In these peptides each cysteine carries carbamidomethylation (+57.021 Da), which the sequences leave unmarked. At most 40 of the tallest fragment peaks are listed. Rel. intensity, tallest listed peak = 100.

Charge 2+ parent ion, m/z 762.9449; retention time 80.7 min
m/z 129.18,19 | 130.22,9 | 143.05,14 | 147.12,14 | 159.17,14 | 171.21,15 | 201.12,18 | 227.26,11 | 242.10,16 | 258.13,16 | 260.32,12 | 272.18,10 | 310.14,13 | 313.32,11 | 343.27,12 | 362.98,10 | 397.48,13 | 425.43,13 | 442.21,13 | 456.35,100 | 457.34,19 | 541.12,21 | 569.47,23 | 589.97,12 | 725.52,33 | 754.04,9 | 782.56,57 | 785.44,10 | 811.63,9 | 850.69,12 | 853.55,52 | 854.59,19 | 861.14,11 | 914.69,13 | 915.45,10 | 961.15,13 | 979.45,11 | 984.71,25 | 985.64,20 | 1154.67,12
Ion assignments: 129.18 -> y1-H2O, 143.05 -> a2, 147.12 -> y1, 171.21 -> b2, 242.10 -> b3, 260.32 -> y2, 343.27 -> a4, 456.35 -> y4, 457.34 -> y4 13C, 569.47 -> y5, 725.52 -> y7, 754.04 -> p-H2O++, 782.56 -> y8, 853.55 -> y9, 854.59 -> y9 13C, 984.71 -> y10, 985.64 -> y10 13C, 1154.67 -> y12
Interpretation: AVAEGLMAGGVLPVIK [99%]
Matched intensity: 64%; Neutral mass: 1523.875 Da

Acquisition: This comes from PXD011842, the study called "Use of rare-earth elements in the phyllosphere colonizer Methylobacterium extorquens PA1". Organism of origin: Methylorubrum extorquens PA1. Experimental condition: strain: PA1; material: bacterial cells. The protein sample was treated with trypsin for digestion. The instrument in this experiment was Orbitrap Fusion; ions were fragmented by HCD. The fragment scans are low resolution (about ±0.5 m/z).